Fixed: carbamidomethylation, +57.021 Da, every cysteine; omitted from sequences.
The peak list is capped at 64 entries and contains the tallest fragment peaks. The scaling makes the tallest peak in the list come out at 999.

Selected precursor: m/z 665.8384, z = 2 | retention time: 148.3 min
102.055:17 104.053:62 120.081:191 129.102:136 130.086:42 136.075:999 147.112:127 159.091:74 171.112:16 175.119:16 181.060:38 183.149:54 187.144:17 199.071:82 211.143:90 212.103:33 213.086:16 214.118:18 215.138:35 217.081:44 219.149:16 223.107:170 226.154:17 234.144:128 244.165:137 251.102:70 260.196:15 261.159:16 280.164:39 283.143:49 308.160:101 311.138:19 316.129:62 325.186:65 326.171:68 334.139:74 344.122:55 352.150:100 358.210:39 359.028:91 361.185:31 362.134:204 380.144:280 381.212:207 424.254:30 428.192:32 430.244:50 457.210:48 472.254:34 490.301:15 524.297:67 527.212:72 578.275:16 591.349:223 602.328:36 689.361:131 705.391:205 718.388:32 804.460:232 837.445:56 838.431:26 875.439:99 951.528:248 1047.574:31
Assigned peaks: 147.112 y1+, 234.144 y2+, 381.212 y3+, 591.349 y5+, 705.391 y6+, 804.460 y7+, 951.528 y8+, 217.081 b2+, 380.144 b3+, 527.212 b4+, 129.102 y1-H2O+, 130.086 y1-NH3+, 199.071 b2-H2O+, 362.134 b3-H2O+, 102.055 a1+, 352.150 a3+, 183.149 int PL-CO, 211.143 int PL, 212.103 int NP, 214.118 int VN, 223.107 int SY-CO, 251.102 int SY, 261.159 int LF, 283.143 int YF-CO, 311.138 int YF, 325.186 int NPL, 358.210 int PLF, 361.185 int FVN, 424.254 int VNPL, 472.254 int NPLF, 120.081 immonium F, 136.075 immonium Y
Ranking:
1. [Acetyl]-SSYFVNPLFSK (99%)
Molecular formula: C64H91N13O18
Mass error: +1.3 ppm
Intensity explained: 73%
Bond coverage: 8 of 10
From protein: Homeobox protein Hox-C8 (HOXC8, P31273)
Measured neutral mass: 1329.662 Da
Order taken from the database: S1-S2, P7-L8

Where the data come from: Sample from Homo sapiens. Conditions of this sample: method: strong cation exchange fractionation; extract: strong cation exchange peptide fraction; fraction: SCX fraction 3. The peptides result from digestion with trypsin. The peptide ions were fragmented by HCD.